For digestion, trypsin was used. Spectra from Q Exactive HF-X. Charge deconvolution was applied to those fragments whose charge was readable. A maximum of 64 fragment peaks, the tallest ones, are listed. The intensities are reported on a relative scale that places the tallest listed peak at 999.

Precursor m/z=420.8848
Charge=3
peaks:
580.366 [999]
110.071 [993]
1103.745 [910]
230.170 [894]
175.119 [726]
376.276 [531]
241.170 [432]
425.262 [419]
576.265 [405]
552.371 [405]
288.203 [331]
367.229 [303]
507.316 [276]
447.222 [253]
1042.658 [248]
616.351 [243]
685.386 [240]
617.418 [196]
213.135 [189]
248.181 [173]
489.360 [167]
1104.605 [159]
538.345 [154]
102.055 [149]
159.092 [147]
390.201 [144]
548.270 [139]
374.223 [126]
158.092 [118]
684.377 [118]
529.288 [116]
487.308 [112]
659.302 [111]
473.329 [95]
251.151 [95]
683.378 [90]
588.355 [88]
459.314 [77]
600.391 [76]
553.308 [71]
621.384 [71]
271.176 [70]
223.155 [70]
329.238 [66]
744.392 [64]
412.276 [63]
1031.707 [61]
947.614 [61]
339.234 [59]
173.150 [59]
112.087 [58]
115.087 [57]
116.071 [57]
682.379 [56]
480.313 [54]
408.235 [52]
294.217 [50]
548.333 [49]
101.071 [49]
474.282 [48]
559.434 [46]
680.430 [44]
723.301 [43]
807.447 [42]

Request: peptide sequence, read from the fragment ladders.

From precursor m/z 420.8848 and charge 3+, the neutral mass comes to 1259.633 Da.

The y series goes from the C-terminus, and its starting value is water plus a proton (19.018):
y1 175.119: +156.101 = R
y2 288.203: +113.084 = L/I
y3 425.262: +137.059 = H
y4 538.345: +113.083 = L/I
y5 685.386: +147.041 = M(+15.99)
The last y ion falls 575.25 short of MH+, which corresponds to tentatively C(+57.02) + W, after taking off the terminal +229.16, order unknown

b series read N-terminus first; origin at a proton (1.007):
b1 390.201: +389.194 = C(+57.02) with the terminal +229.16
b2 447.222: +57.021 = G
b3 576.265: +129.043 = E
b4 723.301: +147.036 = M(+15.99)

The peptide comes out as [TMT6plex]-C[Carbamidomethyl]GEM[Oxidation]LHIR, calculated mass 1259.632 Da. Telling L from I takes more than these masses.

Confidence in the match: 99%
Peaks accounted for: imm. H (110.071); intact tag (230.170); y1 (175.119); y3 (425.262); b3 (576.265); y2 (288.203); b2 (447.222); y5 (685.386); y3 2+ (213.135); y4 (538.345); imm. E (102.055); b1 (390.201); a3 (548.270); y1-NH3 (158.092); b4-CH4SO (659.302); y5-CH4SO (621.384); y2-NH3 (271.176); imm. R-NH3 (112.087); y3-NH3 (408.235); b4 (723.301); y7-CH4SO (807.447)